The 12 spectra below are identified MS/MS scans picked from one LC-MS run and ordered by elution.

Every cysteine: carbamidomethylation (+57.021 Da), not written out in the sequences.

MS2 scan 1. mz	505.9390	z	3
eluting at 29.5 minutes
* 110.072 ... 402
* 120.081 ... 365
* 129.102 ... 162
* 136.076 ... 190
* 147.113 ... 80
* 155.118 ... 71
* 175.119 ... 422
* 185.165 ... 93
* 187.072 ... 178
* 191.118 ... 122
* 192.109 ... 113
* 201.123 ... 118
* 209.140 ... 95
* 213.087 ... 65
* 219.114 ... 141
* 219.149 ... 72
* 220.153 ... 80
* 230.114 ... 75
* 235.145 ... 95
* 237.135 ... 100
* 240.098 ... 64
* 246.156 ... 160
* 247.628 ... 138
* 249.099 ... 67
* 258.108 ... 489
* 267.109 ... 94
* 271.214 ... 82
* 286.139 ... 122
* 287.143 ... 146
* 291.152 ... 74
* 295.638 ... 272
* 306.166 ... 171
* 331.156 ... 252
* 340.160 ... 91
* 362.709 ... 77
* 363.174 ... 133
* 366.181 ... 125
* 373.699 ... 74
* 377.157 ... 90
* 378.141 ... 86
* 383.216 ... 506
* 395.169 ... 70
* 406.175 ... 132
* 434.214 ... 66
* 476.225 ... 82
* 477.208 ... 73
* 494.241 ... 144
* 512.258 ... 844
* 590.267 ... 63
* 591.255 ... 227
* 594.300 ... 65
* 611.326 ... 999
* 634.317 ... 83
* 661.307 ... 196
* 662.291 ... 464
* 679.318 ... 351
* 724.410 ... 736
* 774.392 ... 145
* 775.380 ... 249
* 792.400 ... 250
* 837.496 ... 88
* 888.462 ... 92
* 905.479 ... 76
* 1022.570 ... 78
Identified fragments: y5 611.326 | y4 512.258 | y6 724.410 | y3 383.216 | b2 258.108 | b6-NH3 662.291 | y1 175.119 | imm H 110.072 | b6 679.318 | b5-H2O 2+ 295.638 | b6-H2O 2+ 331.156 | b7 792.400 | b7-NH3 775.380 | b5-NH3 591.255 | b6-H2O 661.307 | y5 2+ 306.166 | y2 246.156 | b7-H2O 774.392 | b4 494.241 | y4-H2O 2+ 247.628 | y3 2+ 192.109 | int(HV) 237.135 | int(HV-CO) 209.140 | int(EH) 267.109 | b8-NH3 888.462 | b6 2+ 340.160 | b3-H2O 377.157 | y7 837.496 | b3-NH3 378.141 | b4-H2O 476.225 | y9 1022.570 | y6 2+ 362.709 | b8 905.479 | a2 230.114 | b4-NH3 477.208 | b3 395.169 | int(EH-H2O) 249.099 | y5-NH3 594.300 | b2-H2O 240.098 | b5-H2O 590.267
Proposed peptide: QEHVNALLVEHAR, firm, 99%

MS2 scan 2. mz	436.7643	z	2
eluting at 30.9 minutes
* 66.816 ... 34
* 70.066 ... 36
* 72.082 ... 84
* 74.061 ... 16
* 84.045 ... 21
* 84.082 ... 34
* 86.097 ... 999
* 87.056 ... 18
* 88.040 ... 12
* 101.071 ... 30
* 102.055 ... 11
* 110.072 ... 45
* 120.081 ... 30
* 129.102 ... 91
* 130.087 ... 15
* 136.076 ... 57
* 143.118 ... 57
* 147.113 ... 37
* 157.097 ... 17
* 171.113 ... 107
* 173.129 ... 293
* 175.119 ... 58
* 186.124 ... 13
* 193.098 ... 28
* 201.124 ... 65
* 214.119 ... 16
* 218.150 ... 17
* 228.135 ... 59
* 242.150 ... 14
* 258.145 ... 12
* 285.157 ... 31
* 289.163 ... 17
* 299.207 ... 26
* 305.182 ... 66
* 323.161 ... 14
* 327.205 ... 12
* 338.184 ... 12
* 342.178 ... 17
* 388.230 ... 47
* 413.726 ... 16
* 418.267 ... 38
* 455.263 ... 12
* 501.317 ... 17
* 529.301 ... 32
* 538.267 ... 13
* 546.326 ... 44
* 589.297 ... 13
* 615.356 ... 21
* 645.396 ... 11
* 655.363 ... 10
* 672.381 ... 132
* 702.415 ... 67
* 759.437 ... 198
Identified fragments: imm L/I 86.097 | y8 759.437 | b2 171.113 | y1-H2O 129.102 | imm V 72.082 | y7 702.415 | y3 305.182 | y2-NH3 201.124 | b3 228.135 | a2 143.118 | y5 546.326 | y4 418.267 | y1 147.113 | imm K-NH3 84.082 | y5-NH3 529.301 | int(GVQ) 285.157 | imm Q 101.071 | a4 299.207 | imm Q-NH3 84.045 | y2 218.150 | int(GV) 157.097 | int(GGVQ) 342.178 | int(GGV) 214.119 | y1-NH3 130.087 | int(QL) 242.150 | b4 327.205 | b5 455.263 | y6 645.396
Proposed peptide: LGGVQLSAK, firm, 99%
Another precursor seems to contribute: SLGNIVNR, charge 2, m/z 436.75; its peaks: y1 175.119 | b3 258.145 | y2 289.163 | y3 388.230 | y4 501.317 | y5 615.356 | y6 672.381

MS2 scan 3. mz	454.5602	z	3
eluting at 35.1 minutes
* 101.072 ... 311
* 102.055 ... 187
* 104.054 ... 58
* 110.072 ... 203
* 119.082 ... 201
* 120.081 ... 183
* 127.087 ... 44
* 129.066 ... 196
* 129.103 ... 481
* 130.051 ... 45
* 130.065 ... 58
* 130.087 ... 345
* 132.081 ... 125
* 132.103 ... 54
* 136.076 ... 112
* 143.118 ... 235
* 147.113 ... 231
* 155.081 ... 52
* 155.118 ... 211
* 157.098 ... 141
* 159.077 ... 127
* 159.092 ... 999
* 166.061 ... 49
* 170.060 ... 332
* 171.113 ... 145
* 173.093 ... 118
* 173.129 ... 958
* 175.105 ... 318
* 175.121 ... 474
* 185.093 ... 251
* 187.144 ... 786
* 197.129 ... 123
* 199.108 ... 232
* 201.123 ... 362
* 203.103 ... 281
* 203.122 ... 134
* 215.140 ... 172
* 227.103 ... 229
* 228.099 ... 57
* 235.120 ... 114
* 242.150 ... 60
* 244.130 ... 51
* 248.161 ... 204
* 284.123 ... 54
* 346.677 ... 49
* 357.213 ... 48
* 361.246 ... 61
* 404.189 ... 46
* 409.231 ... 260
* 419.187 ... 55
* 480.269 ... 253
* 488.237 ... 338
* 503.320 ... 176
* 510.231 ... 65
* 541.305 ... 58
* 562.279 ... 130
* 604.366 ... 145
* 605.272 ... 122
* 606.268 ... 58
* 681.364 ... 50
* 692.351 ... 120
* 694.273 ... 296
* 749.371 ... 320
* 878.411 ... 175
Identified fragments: imm W 159.092 | a2 173.129 | y1 175.121 | b2 201.123 | y9 2+ 488.237 | y7 749.371 | y3 409.231 | y4 480.269 | imm H 110.072 | imm E 102.055 | y8 878.411 | y6 692.351 | int(PEG) 284.123 | y6 2+ 346.677
Proposed peptide: TVWPEGPDAPHR, firm, 99%

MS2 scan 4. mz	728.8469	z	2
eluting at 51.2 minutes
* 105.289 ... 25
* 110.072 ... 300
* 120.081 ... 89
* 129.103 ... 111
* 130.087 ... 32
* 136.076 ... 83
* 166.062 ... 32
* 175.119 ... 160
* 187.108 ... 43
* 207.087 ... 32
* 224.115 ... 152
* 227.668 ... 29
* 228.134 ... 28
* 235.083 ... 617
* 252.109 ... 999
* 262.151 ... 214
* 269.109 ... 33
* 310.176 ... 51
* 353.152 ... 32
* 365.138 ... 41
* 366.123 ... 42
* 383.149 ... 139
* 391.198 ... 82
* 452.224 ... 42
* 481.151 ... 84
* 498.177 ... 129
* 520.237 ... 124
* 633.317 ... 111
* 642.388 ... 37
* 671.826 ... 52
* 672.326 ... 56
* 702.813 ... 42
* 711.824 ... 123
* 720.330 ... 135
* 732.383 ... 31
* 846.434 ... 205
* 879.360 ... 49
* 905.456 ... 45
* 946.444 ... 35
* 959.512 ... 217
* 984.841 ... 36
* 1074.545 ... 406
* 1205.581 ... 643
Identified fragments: b2 252.109 | y10 1205.581 | b2-NH3 235.083 | y9 1074.545 | imm H 110.072 | y8 959.512 | y2 262.151 | y7 846.434 | y1 175.119 | a2 224.115 | b3 383.149 | precursor-NH3 2+ 720.330 | b4 498.177 | y4 520.237 | y5 633.317 | b4-NH3 481.151 | y3 391.198 | y11 2+ M+1 672.326 | y11 2+ 671.826 | b3-NH3 366.123 | b3-H2O 365.138 | int(HM) 269.109 | y6 732.383 | int(LN) 228.134
Proposed peptide: NHMDLNVLEESR, firm, 99%

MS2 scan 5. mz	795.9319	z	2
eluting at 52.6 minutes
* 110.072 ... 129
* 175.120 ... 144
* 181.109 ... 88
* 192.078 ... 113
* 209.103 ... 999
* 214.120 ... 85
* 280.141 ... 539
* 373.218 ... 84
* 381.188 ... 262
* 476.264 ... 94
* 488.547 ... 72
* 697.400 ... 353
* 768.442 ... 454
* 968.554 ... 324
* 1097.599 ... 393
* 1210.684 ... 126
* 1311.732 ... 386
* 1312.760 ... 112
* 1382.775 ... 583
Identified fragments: b2 209.103 | y14 1382.775 | b3 280.141 | y8 768.442 | y11 1097.599 | y13 1311.732 | y7 697.400 | y10 968.554 | b4 381.188 | y1 175.120 | imm H 110.072 | y12 1210.684 | b5-H2O 476.264 | a2 181.109 | y3 373.218
Proposed peptide: AHATLESLAGPVATPR, firm, 99%

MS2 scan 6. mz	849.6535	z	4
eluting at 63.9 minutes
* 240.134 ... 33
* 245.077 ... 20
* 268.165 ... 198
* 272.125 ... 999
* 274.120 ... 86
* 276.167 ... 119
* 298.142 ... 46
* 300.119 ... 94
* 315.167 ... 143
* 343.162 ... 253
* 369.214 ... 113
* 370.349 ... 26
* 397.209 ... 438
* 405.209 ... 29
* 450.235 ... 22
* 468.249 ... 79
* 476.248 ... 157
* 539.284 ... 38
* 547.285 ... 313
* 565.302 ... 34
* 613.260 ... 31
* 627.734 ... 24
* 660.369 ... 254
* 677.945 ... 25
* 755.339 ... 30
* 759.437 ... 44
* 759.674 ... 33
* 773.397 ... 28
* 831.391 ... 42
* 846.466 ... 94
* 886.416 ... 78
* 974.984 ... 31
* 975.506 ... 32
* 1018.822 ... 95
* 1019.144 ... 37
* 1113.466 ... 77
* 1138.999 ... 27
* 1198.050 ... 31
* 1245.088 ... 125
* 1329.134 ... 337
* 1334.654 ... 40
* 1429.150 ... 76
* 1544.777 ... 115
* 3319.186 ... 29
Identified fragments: b3 272.125 | int(PVAE) 397.209 | y24 2+ 1329.134 | y5 547.285 | y6 660.369 | b4 343.162 | int(APV) 268.165 | y4 476.248 | a4 315.167 | y22 2+ 1245.088 | y2 276.167 | y14 1544.777 | y8 846.466 | y24 3+ 886.416 | y26 2+ 1429.150 | int(AEP) 298.142 | y7 759.437 | y12 1334.654 | b6 539.284 | int(PVAEPA) 565.302 | int(AAP) 240.134 | y9 975.506 | y3 405.209
Proposed peptide: AEAAPVAEPAPEEADHEHPLTEEESVLAAETR, good, 90%

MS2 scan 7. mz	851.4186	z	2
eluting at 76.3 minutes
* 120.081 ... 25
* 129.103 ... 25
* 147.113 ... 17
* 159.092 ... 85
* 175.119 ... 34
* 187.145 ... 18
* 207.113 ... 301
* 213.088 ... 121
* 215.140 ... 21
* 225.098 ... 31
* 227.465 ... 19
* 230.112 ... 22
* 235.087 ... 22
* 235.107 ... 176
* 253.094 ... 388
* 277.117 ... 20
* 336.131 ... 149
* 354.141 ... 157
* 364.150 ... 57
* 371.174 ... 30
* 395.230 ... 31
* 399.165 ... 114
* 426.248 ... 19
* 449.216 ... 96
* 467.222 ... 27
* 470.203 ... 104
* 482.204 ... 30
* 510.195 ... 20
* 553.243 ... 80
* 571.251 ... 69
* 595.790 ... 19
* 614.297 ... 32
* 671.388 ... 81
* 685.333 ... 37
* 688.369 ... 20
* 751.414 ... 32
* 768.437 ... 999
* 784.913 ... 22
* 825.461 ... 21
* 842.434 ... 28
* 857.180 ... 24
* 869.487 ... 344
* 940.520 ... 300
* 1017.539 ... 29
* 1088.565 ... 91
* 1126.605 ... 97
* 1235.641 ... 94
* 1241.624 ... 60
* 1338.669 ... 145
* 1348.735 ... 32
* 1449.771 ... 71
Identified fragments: y8 768.437 | y9 869.487 | a2 207.113 | y10 940.520 | b2 235.107 | y13 1338.669 | int(PD) 213.088 | int(PDW) 399.165 | int(PDWA) 470.203 | y11 1126.605 | imm W 159.092 | y7 671.388 | int(PDWAT) 571.251 | y12 1241.624 | b3 364.150 | y1 175.119 | y8-NH3 751.414 | imm F 120.081 | int(FE) 277.117
Proposed peptide: SFEPDWATPPGASIAR, firm, 99%
Another precursor seems to contribute: DHTLFALTDGHVTFK, charge 2, m/z 851.43; its peaks: y1 147.113 | b2 253.094 | b3 354.141 | y3 395.230 | b4 467.222 | b5 614.297 | b6 685.333 | y9 1017.539 | y11 1235.641 | y12 1348.735 | y13 1449.771

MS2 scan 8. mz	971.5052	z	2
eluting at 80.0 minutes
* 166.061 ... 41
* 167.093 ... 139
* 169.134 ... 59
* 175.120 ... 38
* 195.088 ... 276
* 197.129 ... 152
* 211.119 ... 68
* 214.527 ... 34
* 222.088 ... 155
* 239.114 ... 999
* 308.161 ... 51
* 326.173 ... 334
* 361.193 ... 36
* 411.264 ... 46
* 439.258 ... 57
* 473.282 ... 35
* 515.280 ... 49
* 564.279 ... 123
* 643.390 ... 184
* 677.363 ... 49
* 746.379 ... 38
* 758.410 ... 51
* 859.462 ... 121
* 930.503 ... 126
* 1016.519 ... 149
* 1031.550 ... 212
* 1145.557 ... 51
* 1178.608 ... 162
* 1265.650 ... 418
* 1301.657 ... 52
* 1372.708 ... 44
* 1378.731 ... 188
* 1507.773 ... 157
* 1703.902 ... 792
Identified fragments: b2 239.114 | y17 1703.902 | y13 1265.650 | int(PVE) 326.173 | y11 1031.550 | y14 1378.731 | y7 643.390 | y12 1178.608 | y15 1507.773 | int(PV) 197.129 | y10 930.503 | b5 564.279 | y9 859.462 | a2 211.119 | int(PV-CO) 169.134 | int(PVEI) 439.258 | y8 758.410 | int(PVE-H2O) 308.161 | b6 677.363 | b7-H2O 746.379 | y1 175.120 | y5 473.282
Proposed peptide: THPVEISFTATDVAGLAGR, firm, 99%

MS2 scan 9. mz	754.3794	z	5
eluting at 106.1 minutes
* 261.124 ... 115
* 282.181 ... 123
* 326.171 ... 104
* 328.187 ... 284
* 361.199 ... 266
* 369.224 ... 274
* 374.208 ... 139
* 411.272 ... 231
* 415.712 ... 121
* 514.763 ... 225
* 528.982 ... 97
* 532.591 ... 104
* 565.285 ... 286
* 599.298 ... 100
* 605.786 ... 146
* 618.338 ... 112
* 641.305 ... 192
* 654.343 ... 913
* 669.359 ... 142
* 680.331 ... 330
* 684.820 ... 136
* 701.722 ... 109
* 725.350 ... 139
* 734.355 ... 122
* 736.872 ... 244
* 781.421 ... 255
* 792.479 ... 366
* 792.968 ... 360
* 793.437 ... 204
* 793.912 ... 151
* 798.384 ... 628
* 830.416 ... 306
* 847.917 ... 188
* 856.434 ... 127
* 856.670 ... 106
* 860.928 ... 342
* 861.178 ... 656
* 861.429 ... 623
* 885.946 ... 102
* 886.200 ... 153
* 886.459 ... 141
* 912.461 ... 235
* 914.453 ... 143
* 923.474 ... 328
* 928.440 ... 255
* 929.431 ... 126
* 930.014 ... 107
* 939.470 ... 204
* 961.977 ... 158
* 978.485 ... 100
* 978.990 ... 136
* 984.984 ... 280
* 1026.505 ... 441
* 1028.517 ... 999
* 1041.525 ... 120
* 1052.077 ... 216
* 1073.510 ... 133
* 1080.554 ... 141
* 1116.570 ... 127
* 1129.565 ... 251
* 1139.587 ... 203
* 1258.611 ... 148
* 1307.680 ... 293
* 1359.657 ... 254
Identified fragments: y8 1028.517 | y11 2+ 680.331 | y15 2+ 923.474 | y6 830.416 | y9 2+ 565.285 | b3 328.187 | y2 361.199 | y11 1359.657 | y9 1129.565 | y12 2+ 736.872 | y8 2+ 514.763 | b17 2+ 961.977 | y10 1258.611 | y18 2+ 1080.554 | int(PYL) 374.208 | y16-NH3 2+ 978.990 | y22 3+ 856.434 | y6 2+ 415.712 | y4 618.338 | int(PDL) 326.171
Proposed peptide: DLVPDLTHFYAQHASVQPYLITETPTPDKEWR, good, 90%

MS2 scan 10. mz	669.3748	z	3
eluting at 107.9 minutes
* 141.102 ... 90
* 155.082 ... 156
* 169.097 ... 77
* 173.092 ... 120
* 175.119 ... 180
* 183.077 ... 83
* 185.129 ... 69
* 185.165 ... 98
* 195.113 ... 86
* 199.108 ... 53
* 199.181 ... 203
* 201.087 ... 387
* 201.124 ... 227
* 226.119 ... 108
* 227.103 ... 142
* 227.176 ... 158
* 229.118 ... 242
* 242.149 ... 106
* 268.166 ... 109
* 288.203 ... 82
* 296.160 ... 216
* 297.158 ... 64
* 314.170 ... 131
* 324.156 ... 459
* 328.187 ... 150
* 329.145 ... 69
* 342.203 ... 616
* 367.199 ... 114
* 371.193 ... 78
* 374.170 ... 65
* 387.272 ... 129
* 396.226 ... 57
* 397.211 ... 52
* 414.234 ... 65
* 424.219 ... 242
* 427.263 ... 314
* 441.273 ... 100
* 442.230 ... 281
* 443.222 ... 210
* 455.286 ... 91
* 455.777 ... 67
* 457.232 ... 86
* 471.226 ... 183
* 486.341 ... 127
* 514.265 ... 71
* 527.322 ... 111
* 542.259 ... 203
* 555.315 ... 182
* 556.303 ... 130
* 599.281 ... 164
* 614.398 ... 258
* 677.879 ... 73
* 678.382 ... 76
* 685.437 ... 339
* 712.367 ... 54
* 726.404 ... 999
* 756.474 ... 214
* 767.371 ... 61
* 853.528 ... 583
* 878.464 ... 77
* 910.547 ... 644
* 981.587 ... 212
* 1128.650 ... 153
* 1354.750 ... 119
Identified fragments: y14 2+ 726.404 | y9 910.547 | y8 853.528 | int(PPE) 324.156 | b2 201.087 | y6 685.437 | y8 2+ 427.263 | b5 442.230 | y5 614.398 | b5-H2O 424.219 | b3-H2O 296.160 | y7 756.474 | y10 981.587 | int(PPEFA) 542.259 | int(PPEF) 471.226 | b6 555.315 | y1 175.119 | int(PPEFAG) 599.281 | int(GP) 155.082 | y11 1128.650 | int(PE) 227.103 | b3 314.170 | y3 387.272 | y4 486.341 | a2 173.092 | y13 1354.750 | b4-H2O 367.199 | a6 527.322 | int(GLP) 268.166 | int(AGP) 226.119 | int(IAG) 242.149 | int(PA-CO) 141.102 | int(PP) 195.113 | b2-H2O 183.077 | y2 288.203 | int(PA) 169.097 | b9 878.464 | y13 2+ M+1 678.382 | y13 2+ 677.879 | int(AI) 185.129 | y9 2+ 455.777 | int(PEF) 374.170 | a5 414.234 | int(AGPA) 297.158 | int(PE-CO) 199.108
Proposed peptide: EAIAGLPPEFAGPAAQVVLR, firm, 99%

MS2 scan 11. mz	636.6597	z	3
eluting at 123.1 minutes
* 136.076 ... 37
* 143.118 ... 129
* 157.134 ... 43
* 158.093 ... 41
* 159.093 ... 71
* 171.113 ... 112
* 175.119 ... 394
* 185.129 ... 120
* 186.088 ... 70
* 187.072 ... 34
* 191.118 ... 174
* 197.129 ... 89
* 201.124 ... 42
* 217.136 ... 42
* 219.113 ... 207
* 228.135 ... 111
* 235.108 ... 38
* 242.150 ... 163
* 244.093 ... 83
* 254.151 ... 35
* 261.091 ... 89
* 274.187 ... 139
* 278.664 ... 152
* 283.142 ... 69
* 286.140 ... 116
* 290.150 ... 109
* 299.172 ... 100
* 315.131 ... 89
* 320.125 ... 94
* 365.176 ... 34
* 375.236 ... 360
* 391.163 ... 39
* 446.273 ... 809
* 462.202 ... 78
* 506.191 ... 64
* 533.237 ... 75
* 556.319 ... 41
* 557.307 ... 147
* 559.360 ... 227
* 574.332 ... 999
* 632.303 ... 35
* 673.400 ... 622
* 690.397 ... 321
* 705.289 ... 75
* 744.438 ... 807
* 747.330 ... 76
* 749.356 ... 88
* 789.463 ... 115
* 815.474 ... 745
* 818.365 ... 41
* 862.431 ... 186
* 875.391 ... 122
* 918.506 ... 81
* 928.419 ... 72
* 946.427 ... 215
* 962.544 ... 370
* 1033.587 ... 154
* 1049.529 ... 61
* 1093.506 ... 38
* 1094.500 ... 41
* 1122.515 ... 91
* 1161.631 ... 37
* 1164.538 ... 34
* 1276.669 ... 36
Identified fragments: y5 574.332 | y4 446.273 | y7 744.438 | y8 815.474 | y6 673.400 | y1 175.119 | y9 962.544 | y3 375.236 | b10 946.427 | int(FA) 219.113 | int(FA-CO) 191.118 | b3 242.150 | y10 1033.587 | y5-H2O 2+ 278.664 | y5-NH3 557.307 | y2 274.187 | int(IG-CO) 143.118 | b9 875.391 | int(AI) 185.129 | int(IGD) 286.140 | int(IG) 171.113 | int(VQ) 228.135 | int(AFA) 290.150 | b4 299.172 | int(GDF) 320.125 | int(ADQ) 315.131 | int(DQ) 244.093 | int(FADQ) 462.202 | b8 747.330 | b10-H2O 928.419 | int(AI-CO) 157.134 | int(TV) 201.124 | b11 M+1 1094.500 | y1-NH3 158.093 | y5-H2O 556.319 | int(GDFA) 391.163 | b11 1093.506 | y11 1161.631 | y12 1276.669 | b7 632.303 | int(AD) 187.072 | b12 1164.538
Proposed peptide: GAIGDFADQAFAAVQATVR, firm, 99%

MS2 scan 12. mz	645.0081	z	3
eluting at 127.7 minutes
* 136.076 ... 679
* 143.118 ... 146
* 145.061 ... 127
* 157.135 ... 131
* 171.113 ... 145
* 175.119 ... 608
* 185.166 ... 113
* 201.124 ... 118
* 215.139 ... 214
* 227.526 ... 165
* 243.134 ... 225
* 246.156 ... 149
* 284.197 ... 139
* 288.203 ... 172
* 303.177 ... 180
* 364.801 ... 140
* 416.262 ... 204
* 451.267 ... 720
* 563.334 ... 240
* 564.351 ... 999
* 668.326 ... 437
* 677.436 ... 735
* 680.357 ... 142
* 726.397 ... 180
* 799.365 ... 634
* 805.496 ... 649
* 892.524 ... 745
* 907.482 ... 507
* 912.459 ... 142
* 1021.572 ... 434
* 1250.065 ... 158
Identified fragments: y4 564.351 | y8 892.524 | y5 677.436 | y3 451.267 | imm Y 136.076 | y7 805.496 | b8 799.365 | y1 175.119 | b7 668.326 | y9 1021.572 | int(LE) 243.134 | int(LE-CO) 215.139 | y2 288.203 | b9 912.459 | int(SG) 145.061 | int(IS) 201.124
Proposed peptide: SPISPADMLESGALIYLR, firm, 98%

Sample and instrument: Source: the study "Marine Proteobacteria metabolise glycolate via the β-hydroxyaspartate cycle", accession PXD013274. Origin (species): Paracoccus denitrificans PD1222. Conditions of this sample: strain: PD1222; material: cells; time: mid-exponential phase; extract: SDS lysate, tryptic peptides (SP3). Digestion of the proteins employed trypsin. Source instrument: Q Exactive.